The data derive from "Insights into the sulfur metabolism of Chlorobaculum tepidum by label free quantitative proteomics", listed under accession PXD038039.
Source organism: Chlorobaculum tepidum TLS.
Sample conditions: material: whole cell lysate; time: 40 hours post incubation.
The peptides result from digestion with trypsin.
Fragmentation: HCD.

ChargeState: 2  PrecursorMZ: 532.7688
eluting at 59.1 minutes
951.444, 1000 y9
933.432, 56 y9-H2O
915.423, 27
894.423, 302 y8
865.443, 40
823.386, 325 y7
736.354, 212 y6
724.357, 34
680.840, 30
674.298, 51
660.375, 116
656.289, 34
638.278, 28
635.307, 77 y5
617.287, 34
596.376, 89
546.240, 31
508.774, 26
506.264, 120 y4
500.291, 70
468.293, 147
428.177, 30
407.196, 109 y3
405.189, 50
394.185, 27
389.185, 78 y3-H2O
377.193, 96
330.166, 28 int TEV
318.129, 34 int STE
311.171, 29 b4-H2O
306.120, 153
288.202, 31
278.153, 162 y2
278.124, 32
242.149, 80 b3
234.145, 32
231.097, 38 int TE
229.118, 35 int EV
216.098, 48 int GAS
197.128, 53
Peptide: IGASTEVEMK
Confidence: confident
Calculated mass: 1063.5220 Da; Precursor error: +1.0 ppm; Cleavages seen: 8 of 9; Residues whose order the peaks leave open: M9-K10